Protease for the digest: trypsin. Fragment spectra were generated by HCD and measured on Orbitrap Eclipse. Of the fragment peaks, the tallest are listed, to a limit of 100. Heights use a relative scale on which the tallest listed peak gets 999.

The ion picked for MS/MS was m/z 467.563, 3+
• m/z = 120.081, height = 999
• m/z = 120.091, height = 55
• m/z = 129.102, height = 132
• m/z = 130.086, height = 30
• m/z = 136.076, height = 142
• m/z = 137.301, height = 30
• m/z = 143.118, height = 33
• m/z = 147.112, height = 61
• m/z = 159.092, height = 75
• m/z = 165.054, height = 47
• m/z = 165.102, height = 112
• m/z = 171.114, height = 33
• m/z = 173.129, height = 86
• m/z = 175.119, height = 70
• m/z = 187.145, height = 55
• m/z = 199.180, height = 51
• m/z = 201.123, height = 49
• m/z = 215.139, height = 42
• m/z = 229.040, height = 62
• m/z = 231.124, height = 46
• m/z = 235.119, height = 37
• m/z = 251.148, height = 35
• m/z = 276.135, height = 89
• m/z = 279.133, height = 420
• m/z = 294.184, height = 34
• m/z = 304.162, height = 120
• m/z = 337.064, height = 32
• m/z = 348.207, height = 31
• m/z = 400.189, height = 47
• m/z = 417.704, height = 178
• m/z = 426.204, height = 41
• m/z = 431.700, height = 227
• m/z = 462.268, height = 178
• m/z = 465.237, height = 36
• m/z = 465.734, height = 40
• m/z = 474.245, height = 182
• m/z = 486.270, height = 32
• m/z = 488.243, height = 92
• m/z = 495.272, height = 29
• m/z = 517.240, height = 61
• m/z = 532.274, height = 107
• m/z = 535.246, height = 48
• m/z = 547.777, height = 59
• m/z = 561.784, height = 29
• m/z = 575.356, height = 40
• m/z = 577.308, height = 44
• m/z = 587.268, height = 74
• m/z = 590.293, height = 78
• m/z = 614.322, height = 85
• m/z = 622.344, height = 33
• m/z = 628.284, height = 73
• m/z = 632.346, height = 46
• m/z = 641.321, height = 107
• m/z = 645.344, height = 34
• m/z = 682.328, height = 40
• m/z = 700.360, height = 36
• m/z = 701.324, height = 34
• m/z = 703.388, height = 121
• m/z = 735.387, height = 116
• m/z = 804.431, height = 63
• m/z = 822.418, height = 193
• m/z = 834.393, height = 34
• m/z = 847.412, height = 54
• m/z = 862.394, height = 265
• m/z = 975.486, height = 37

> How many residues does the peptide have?
It has 11 residues.

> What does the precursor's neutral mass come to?
Neutral mass: 1399.667 Da; formula: (m/z − 1.00728) × 3.

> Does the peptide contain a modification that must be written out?
No.

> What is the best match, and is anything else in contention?
FQTNHPHIFPY
How sure: 95%
Competing matches: nothing close

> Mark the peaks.
120.081	imm. F
136.076	imm. Y
235.119	internal-HP
251.148	internal-HI
276.135	b2
279.133	y2
426.204	y3
431.700	b7^2
488.243	b8^2
495.272	internal-PHIF
561.784	b9^2
628.284	b5
862.394	b7
975.486	b8